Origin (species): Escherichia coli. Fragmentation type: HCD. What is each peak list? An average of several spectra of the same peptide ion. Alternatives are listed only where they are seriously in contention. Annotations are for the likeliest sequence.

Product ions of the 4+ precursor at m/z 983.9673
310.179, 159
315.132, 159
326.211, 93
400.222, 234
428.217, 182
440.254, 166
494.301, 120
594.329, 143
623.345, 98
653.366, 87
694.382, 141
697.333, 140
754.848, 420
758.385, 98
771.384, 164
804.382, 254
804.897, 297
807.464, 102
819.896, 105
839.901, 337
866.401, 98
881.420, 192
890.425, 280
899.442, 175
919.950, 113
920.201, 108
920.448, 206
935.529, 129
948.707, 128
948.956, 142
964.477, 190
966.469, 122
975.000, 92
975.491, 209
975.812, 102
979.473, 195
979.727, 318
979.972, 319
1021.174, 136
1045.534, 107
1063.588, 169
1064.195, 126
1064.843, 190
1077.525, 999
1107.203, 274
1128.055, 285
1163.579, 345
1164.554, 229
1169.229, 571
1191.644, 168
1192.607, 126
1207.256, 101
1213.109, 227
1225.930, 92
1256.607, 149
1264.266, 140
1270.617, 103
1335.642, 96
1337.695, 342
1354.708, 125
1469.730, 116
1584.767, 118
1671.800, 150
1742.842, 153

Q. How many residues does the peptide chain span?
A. Length: 34 residues.

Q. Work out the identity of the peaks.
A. [(315.13, "b4"), (400.22, "a5"), (428.22, "b5"), (697.33, "b12++"), (754.85, "b13++"), (771.38, "y6"), (804.38, "b14++"), (804.90, "b14++ M+1"), (839.90, "b15++"), (890.43, "b16++"), (899.44, "y7"), (964.48, "y16++"), (975.49, "y25+++"), (975.81, "y25+++ M+1"), (979.47, "precursor-H2O++++"), (979.73, "precursor-NH3++++"), (979.97, "precursor-NH3++++ M+1"), (1021.17, "y26+++"), (1064.20, "y27+++"), (1077.53, "y18++"), (1107.20, "y28+++"), (1128.06, "y19++"), (1169.23, "y29+++"), (1213.11, "y21++"), (1225.93, "y31+++"), (1264.27, "y32+++"), (1270.62, "y22++"), (1337.70, "y11")]

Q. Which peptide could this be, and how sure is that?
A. AADGLWEEHRVEDVATPEGFDRDPELVQTFYNAR (firm)